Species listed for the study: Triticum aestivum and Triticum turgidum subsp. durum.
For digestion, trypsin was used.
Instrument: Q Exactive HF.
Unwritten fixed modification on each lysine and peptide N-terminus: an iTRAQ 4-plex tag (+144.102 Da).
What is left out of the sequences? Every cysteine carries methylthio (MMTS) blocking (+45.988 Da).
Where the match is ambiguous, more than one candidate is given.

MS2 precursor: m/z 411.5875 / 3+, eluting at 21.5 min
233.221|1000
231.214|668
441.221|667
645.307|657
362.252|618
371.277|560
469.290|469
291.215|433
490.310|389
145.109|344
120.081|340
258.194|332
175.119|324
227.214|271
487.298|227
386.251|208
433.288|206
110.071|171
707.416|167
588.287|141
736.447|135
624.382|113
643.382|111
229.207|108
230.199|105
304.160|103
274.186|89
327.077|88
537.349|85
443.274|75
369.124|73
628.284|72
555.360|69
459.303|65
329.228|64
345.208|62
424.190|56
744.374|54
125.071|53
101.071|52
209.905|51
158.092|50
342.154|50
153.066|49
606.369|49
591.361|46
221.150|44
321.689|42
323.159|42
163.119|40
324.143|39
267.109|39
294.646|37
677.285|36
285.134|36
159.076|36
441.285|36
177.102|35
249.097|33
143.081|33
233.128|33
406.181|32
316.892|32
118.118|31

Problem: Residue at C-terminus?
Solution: The residue is lysine (K).

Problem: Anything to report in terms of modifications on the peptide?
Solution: No, none.

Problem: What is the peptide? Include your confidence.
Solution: IIPSSTGAAK 99%

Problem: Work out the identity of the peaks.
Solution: y1 = 291.215, y2 = 362.252, y3 = 433.288, y4 = 490.310, y5 = 591.361, b1 = 258.194, b2 = 371.277, b4 = 555.360, y1-NH3 = 274.186, b4-H2O = 537.349, b5-H2O = 624.382, a1 = 230.199, cleaved tag = 145.109
Likely co-fragmented peptide: LAGTVGFHER, charge 3, m/z 410.90; its peaks: y1 = 175.119, y2 = 304.160, b2 = 329.228, b3 = 386.251, y3 = 441.221, b4 = 487.298, y4 = 588.287, y5 = 645.307, y6 = 744.374